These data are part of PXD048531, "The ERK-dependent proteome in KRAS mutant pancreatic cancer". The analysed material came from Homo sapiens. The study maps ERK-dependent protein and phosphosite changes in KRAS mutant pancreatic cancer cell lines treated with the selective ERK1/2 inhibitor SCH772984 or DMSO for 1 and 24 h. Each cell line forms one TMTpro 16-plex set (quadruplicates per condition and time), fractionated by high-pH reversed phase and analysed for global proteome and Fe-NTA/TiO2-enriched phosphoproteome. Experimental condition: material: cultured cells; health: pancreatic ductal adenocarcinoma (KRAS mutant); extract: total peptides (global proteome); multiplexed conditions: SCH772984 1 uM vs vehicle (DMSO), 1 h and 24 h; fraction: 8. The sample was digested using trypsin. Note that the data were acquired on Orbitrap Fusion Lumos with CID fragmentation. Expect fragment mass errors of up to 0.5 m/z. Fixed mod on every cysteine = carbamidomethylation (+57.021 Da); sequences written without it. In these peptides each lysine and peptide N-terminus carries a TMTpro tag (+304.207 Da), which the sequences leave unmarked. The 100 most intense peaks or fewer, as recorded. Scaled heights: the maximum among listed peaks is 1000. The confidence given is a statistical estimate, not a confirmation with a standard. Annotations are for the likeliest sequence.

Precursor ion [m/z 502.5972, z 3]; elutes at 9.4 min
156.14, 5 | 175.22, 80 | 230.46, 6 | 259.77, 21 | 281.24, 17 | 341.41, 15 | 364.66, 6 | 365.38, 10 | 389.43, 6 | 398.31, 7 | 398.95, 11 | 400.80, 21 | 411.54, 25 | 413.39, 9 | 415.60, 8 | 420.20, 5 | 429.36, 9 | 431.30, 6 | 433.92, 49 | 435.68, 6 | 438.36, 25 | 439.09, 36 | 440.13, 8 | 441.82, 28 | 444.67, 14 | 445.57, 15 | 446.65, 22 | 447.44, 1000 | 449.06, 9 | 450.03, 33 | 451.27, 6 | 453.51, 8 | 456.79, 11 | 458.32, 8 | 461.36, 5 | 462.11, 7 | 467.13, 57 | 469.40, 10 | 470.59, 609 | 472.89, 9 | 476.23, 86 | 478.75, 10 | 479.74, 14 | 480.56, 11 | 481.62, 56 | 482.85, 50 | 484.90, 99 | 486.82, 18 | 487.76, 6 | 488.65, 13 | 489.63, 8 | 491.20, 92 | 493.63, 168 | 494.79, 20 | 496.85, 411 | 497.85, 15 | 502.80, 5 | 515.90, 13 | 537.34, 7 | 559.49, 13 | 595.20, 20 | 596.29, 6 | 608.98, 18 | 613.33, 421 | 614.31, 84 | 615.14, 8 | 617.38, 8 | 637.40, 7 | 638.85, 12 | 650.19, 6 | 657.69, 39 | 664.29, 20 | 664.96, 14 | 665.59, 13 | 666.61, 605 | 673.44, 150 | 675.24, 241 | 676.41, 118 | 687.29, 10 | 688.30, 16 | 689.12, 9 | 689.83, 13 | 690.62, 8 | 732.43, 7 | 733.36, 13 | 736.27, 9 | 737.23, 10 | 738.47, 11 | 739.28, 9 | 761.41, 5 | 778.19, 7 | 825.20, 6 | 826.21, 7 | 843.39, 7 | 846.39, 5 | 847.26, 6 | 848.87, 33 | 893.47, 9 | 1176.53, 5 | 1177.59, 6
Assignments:
- 175.22: y1+
- 476.23: y4+
- 613.33: y5+
- 259.77: b2++
- 447.44: b5++
- 666.61: b9++
- 438.36: b5-H2O++
- 496.85: precursor-H2O+++
- 614.31: y5+ M+1
Peptide matches:
1. GRYPDHSVDR	0.99
PTMs: only the fixed ones
Monoisotopic mass: 1504.7707 Da
Intensity explained: 51%
Bond coverage: 4 of 9
Protein: Scaffold attachment factor B1 (SAFB, Q15424)
Taxon: Homo sapiens
Residues the ladder does not order: G1-R2, Y3-D5, S7-D9